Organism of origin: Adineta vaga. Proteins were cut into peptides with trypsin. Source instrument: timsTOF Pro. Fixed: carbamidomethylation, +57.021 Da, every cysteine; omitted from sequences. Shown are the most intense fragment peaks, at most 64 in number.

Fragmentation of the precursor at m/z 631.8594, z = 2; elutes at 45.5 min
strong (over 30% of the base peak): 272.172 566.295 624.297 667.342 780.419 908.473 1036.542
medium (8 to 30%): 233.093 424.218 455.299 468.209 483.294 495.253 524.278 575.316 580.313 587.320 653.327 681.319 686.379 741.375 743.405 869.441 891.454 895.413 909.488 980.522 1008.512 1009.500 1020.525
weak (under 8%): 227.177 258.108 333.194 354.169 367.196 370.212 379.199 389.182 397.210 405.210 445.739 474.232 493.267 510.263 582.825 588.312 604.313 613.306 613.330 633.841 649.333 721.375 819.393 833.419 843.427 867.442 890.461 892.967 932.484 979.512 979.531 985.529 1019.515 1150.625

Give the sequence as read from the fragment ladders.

The neutral mass of the precursor (m/z 631.8594, 2+) is 1261.704 Da.

y series (read from the C-terminus; start 19.018, water plus a proton):
y? 367.196: +348.178 = a gap that this step does not resolve
y? 424.218: +57.022 = G
y? 495.253: +71.035 = A
y? 566.295: +71.042 = A
y? 667.342: +101.047 = T
y? 780.419: +113.077 = L/I
y? 908.473: +128.054 = Q
y? 979.512: +71.039 = A
y? 1036.542: +57.030 = G
Mass difference, last y ion to MH+: 226.17 = possibly L/I + L/I

b ladder, read from the N-terminal end, beginning with a proton (1.007):
b2 227.177: +226.170 = possibly L/I + L/I
b? 483.294: +256.117 = possibly Q + Q

Partial sequence: {226.170}GAQLTAAG{348.178}. Mass does not tell L from I, so L stands for either.

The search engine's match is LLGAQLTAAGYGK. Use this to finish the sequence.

LL accounts for the 226.170 gap (calc. 226.168).
YGK accounts for the 348.178 gap (calc. 348.180).
Its calculated mass is 1261.703 Da, and the precursor gives 1261.704.

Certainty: 0.99
Ions assigned: 227.177 is b2, 367.196 is y3, 424.218 is y4, 445.739 is y9-H2O²⁺, 455.299 is a5, 483.294 is b5, 495.253 is y5, 510.263 is y11-NH3²⁺, 566.295 is y6, 575.316 is y12²⁺, 649.333 is y7-H2O, 667.342 is y7, 780.419 is y8, 890.461 is y9-H2O, 891.454 is y9-NH3, 908.473 is y9, 979.512 is y10, 1019.515 is y11-NH3, 1036.542 is y11